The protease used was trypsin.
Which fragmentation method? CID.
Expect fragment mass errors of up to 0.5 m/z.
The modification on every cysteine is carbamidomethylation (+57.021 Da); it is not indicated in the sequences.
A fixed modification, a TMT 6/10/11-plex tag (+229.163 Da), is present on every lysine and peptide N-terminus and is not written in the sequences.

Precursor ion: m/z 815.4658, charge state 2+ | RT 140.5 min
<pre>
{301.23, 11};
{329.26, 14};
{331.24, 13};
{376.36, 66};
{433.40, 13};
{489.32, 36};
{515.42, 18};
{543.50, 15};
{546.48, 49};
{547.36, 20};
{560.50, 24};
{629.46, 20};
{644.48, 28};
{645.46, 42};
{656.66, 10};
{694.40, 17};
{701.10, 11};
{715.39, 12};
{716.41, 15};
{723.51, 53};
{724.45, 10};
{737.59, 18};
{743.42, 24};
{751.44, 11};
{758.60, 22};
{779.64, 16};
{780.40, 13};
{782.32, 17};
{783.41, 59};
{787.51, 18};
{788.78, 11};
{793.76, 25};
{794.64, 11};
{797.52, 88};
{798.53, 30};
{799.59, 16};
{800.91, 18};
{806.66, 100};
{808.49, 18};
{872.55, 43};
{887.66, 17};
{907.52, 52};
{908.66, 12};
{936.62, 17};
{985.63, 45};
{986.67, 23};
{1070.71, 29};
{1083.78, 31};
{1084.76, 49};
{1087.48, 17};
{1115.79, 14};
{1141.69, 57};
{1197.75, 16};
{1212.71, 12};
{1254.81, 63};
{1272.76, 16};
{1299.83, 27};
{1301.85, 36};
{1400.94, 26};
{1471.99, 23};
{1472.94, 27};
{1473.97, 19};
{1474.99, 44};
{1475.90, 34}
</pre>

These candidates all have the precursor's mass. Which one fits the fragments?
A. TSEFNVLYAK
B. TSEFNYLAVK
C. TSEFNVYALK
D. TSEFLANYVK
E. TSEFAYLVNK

Choice C, TSEFNVYALK. b and y ions that find a matching peak: 12 for A, 12 for B, 16 for C, 9 for D and 10 for E.

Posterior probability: 99%
Labelled peaks:
331.24: b1
376.36: y1
489.32: y2
543.50: y3-NH3
560.50: y3
694.40: b4
723.51: y4
724.45: y4 13C
806.66: parent-H2O++
808.49: b5
907.52: b6
908.66: b6 13C
936.62: y6
1070.71: b7
1083.78: y7
1141.69: b8
1212.71: y8
1254.81: b9
1299.83: y9